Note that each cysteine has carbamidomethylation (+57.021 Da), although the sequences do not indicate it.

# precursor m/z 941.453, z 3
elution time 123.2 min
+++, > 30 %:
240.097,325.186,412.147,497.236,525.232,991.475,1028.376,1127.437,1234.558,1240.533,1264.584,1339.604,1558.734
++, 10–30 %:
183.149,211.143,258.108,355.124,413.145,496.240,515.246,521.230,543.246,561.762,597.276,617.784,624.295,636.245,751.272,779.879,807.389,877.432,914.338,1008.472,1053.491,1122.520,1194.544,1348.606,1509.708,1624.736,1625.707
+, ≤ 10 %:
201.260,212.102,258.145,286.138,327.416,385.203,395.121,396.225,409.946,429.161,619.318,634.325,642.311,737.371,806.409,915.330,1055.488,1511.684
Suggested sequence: NPHPNFAVGGMAAPINPESDTAINMEK 90%
Mods: none
Chemical formula: C121H188N34O40S2
Theoretical neutral mass: 2821.3163 Da
Explained intensity: 36%
Backbone bonds with an ion: 12 of 26
From protein: Hydrogenase large subunit (mbhL2, O67092)
Position in protein: 211-237
Taxon: Aquifex aeolicus
Neutral mass: 2821.337 Da
Annotation:
| m/z | ion |
|---|---|
| 212.10 | b2 |
| 258.15 | y2-H2O |
| 325.19 | internal PIN |
| 396.23 | internal APIN |
| 429.16 | internal PESD |
| 496.24 | b10²⁺ |
| 521.23 | y4 |
| 561.76 | b11²⁺ |
| 597.28 | b12²⁺ |
| 617.78 | y11²⁺ |
| 624.30 | b13-NH3²⁺ |
| 634.33 | y5 |
| 779.88 | y14²⁺ |
| 806.41 | y7 |
| 877.43 | b8 |
| 991.48 | b10 |
| 1008.47 | y9 |
| 1122.52 | b11 |
| 1234.56 | y11 |
| 1264.58 | b13 |
| 1348.61 | y12 |
| 1558.73 | y14 |

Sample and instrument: Organism: Aquifex aeolicus. Sample details: strain: VF5; material: cells; medium: SME mineral medium with thiosulfate under H2/CO2; time: late exponential phase; extract: total protein extract (5% SDS), S-Trap digestion. Enzyme: trypsin. For these measurements the instrument was Q Exactive and fragmentation was done by HCD.